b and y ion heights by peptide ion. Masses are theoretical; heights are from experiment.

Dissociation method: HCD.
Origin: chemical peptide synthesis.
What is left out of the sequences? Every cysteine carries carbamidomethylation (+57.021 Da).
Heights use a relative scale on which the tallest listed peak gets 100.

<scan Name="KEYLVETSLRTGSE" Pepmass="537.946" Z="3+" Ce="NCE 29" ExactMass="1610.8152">
<MZ>148.060 235.092 258.145 331.677 375.193 393.162 421.208 425.717 432.229 490.238 532.287 534.292 549.263 610.338 633.361 662.347 689.372 732.888 749.379 762.403 850.427 863.451 950.483 979.469</MZ>
<ab>100 23 14 3 7 7 8 13 5 9 56 95 51 21 82 69 10 27 84 46 78 8 5 19</ab>
<label>"y1+" "y2+" "b2+" "y6++" "y7++" "y4+" "b3+" "y8++" "b7++" "y9++" "b9++" "b4+" "y5+" "b10++" "b5+" "y6+" "b12++" "b13++" "y7+" "b6+" "y8+" "b7+" "b8+" "y9+"</label>
</scan>

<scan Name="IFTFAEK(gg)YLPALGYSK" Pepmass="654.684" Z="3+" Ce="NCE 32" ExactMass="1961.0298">
<MZ>147.113 234.145 261.160 362.207 368.205 397.208 454.230 567.314 580.313 627.348 638.351 691.869 709.356 727.388 735.404 848.488 851.446 924.980 951.493 1011.551 1114.557 1253.689 1382.731 1453.769</MZ>
<ab>3 7 19 5 25 5 16 15 1 3 12 1 3 3 100 14 4 1 4 15 5 3 3 2</ab>
<label>"y1+" "y2+" "b2+" "b3+" "y7++" "y3+" "y4+" "y5+" "b5+" "y10++" "y6+" "y11++" "b6+" "y12++" "y7+" "y8+" "y14++" "y15++" "b7+" "y9+" "b8+" "y10+" "y11+" "y12+"</label>
</scan>

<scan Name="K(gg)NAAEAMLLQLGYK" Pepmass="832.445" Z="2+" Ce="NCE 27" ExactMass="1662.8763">
<MZ>147.113 310.176 357.188 367.198 428.225 480.282 499.262 528.779 608.340 628.305 677.861 699.342 721.424 830.383 834.508 943.467 965.549 1036.586 1056.551 1165.629 1184.609 1236.666 1297.693 1307.703 1421.746 1517.778</MZ>
<ab>14 14 47 54 68 48 39 4 42 40 3 23 46 24 45 25 54 84 21 88 15 82 15 100 26 4</ab>
<label>"y1+" "y2+" "b2+" "y3+" "b3+" "y4+" "b4+" "b9++" "y5+" "b5+" "b12++" "b6+" "y6+" "b7+" "y7+" "b8+" "y8+" "y9+" "b9+" "y10+" "b10+" "y11+" "b11+" "y12+" "y13+" "b13+"</label>
</scan>

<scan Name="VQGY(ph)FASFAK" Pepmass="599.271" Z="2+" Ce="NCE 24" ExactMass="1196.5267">
<MZ>147.113 218.150 228.134 285.156 365.218 452.250 485.707 523.287 528.185 549.736 670.356 913.386 970.407</MZ>
<ab>2 3 44 3 3 4 1 3 3 30 5 4 100</ab>
<label>"y1+" "y2+" "b2+" "b3+" "y3+" "y4+" "y8++" "y5+" "b4+" "y9++" "y6+" "y7+" "y8+"</label>
</scan>

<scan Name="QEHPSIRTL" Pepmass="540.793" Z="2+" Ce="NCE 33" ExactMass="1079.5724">
<MZ>132.102 233.150 258.108 343.713 395.167 412.243 475.246 589.367 686.420 823.478</MZ>
<ab>2 2 2 6 11 20 5 8 100 20</ab>
<label>"y1+" "y2+" "b2+" "y6++" "b3+" "y7++" "b8++" "y5+" "y6+" "y7+"</label>
</scan>

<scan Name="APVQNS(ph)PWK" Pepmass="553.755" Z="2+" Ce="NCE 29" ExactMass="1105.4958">
<MZ>147.113 169.097 268.166 396.224 430.245 518.237 711.286 839.345 938.413 1035.466</MZ>
<ab>25 27 9 15 27 100 17 7 45 7</ab>
<label>"y1+" "b2+" "b3+" "b4+" "y3+" "y8++" "y5+" "y6+" "y7+" "y8+"</label>
</scan>

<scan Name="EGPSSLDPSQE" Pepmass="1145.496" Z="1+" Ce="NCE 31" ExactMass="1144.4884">
<MZ>276.119 363.151 371.156 460.204 571.272 575.231 686.299 959.432</MZ>
<ab>18 13 4 100 6 19 15 7</ab>
<label>"y2+" "y3+" "b4+" "y4+" "b6+" "y5+" "b7+" "y9+"</label>
</scan>